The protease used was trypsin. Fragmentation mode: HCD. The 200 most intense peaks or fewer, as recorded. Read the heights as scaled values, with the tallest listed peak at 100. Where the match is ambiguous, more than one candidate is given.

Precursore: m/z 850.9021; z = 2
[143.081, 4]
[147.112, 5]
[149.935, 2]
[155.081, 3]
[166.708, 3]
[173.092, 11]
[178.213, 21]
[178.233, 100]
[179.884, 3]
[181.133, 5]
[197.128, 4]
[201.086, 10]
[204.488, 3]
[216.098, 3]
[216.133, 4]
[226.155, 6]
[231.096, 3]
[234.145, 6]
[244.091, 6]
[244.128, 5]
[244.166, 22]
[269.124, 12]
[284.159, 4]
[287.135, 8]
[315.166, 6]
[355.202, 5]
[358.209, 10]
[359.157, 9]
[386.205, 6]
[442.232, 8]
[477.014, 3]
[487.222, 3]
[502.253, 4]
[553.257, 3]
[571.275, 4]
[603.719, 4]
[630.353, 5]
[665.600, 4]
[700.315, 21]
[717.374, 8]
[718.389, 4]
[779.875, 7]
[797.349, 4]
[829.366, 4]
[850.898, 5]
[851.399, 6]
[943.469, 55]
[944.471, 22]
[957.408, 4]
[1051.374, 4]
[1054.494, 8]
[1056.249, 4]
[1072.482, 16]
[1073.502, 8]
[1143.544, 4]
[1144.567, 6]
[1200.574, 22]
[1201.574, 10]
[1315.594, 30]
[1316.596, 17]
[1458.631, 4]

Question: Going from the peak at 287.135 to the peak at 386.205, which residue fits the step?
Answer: The gap is 99.070, which matches valine (V), residue mass 99.068.

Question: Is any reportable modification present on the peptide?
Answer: No, none to report.

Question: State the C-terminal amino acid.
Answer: It is lysine (K).

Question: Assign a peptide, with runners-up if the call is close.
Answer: {"AASGVDGAEPESKEEPK": 0.99}

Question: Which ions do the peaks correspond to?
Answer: 143.081 b2, 147.112 y1, 216.098 int(ASG), 226.155 y2-H2O, 244.091 int(DGA), 244.128 int(SGV), 244.166 y2, 269.124 b4-H2O, 287.135 b4, 315.166 int(ASGV), 355.202 y3-H2O, 358.209 a5, 359.157 int(SGVD), 386.205 b5, 442.232 int(PESK), 502.253 y4, 571.275 int(PESKE), 630.353 y5, 700.315 int(PESKEE), 717.374 y6, 779.875 y15(2+), 850.898 p(2+), 851.399 p(2+)+i, 943.469 y8, 944.471 y8+i, 1054.494 y9-H2O, 1143.544 y10, 1200.574 y11, 1201.574 y11+i, 1315.594 y12, 1316.596 y12+i